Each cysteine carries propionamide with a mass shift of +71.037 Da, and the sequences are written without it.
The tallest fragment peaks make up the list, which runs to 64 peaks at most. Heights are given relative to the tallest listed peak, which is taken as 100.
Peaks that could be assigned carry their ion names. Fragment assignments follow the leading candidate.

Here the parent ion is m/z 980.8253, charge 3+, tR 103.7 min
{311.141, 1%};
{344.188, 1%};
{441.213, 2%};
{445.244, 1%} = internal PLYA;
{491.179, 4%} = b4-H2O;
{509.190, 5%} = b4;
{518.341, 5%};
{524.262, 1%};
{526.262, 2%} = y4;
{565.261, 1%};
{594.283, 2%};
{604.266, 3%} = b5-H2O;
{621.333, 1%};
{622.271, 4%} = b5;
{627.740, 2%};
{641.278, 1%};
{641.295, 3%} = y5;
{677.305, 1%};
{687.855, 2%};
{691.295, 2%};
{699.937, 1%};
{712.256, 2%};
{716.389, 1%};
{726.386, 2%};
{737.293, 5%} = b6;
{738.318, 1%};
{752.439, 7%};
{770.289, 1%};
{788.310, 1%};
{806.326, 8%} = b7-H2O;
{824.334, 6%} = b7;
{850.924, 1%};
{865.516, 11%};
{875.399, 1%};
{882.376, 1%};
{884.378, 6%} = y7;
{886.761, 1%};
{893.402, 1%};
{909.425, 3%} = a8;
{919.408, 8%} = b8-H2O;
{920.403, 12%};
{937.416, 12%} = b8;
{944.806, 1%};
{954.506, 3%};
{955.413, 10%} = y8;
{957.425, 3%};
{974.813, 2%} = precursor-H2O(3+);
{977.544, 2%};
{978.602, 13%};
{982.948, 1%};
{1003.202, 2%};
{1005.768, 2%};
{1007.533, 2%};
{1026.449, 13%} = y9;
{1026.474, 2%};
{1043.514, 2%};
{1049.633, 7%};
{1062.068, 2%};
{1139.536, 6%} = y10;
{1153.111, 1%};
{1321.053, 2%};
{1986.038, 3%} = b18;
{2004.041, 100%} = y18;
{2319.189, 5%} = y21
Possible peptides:
#1 DYTEIDSIPPLPLYALLAADQDTSYR (prob. 0.90)
Calculated mass: 2939.4440 Da | Error: +3.4 ppm | Bond coverage: 11 of 25 | Protein's organism: Homo sapiens | Residues whose order the peaks leave open: D1-E4, P9-L16, D20-Q21, T23-R26

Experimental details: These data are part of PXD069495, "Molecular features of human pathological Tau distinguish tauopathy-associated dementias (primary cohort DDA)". The sample analysed here came from Homo sapiens. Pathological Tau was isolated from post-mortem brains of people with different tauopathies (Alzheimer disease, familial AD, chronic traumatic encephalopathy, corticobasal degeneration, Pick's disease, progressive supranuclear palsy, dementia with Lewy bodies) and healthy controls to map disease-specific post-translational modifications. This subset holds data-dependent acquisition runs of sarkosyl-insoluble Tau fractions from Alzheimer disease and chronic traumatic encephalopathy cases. Recorded for this sample: material: cerebral cortex; clinical group: Alzheimer disease; extract: sarkosyl-insoluble fraction. For digestion, trypsin was used. The mass spectrometer used for acquisition was timsTOF Pro.